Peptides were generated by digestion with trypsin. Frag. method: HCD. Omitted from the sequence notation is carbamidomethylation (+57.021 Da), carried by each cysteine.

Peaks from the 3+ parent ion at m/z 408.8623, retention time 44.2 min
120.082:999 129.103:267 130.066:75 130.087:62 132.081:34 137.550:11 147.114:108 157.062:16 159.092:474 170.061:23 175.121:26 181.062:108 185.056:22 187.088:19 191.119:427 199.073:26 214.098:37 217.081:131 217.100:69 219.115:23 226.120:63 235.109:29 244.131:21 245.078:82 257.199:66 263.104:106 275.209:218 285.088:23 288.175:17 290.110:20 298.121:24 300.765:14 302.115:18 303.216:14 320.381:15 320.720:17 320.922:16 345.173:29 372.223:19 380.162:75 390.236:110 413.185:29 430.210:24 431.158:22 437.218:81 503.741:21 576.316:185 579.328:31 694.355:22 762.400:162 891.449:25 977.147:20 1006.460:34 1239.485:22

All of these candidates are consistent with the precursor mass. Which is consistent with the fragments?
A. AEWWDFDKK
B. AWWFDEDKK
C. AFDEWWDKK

Answer: C (AFDEWWDKK). Matched b and y ions per candidate: 3 for A, 3 for B and 9 for C.

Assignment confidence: very high, 99%
Ion assignments:
147.114	y1
275.209	y2
390.236	y3
576.316	y4
762.400	y5
891.449	y6
1006.460	y7
503.741	y7++
219.115	b2
129.103	y1-H2O
130.087	y1-NH3
257.199	y2-H2O
372.223	y3-H2O
437.218	y6-H2O++
191.119	a2
217.081	int DE-CO
235.109	int FD-CO
244.131	int DK
245.078	int DE
263.104	int FD
302.115	int WD
430.210	int WDK
431.158	int DEW
120.082	imm. F
159.092	imm. W